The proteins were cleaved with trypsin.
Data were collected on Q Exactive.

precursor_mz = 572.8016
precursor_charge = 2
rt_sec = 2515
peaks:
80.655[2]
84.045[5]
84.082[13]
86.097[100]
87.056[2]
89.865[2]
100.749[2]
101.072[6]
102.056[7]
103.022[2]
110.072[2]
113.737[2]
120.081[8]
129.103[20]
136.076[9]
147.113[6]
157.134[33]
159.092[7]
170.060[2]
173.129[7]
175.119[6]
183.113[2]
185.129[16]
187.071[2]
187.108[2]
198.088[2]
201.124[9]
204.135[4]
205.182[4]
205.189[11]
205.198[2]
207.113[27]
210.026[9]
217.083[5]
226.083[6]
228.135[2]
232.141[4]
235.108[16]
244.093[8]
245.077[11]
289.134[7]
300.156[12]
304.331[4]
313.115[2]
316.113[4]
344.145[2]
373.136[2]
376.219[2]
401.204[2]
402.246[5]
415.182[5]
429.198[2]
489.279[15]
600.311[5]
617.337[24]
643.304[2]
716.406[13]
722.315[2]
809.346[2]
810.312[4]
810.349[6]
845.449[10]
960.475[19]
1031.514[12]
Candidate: IADEVQSGLGR
Estimated probability: 99%
Next best: none
Formula: C47H81N15O18; Calculated mass: 1143.5884 Da; Error: +0.2 ppm; Cleavages seen: 9 of 10; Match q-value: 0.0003; Observed mass: 1143.589 Da; Order not fixed by the main ion series: G8-L9
Ion assignments:
86.097,immonium L/I
157.134,a2
617.337,y6
960.475,y9
185.129,b2
489.279,y5
716.406,y7
300.156,b3
1031.514,y10
245.077,internal-DE
845.449,y8
102.056,immonium E
175.119,y1
101.072,immonium Q
402.246,y4
600.311,y6-NH3
84.045,immonium E-H2O
415.182,internal-ADEV
217.083,internal-DE-CO
232.141,y2
316.113,internal-ADE
228.135,internal-VQ
187.071,internal-AD
429.198,b4
401.204,a4
344.145,internal-DEV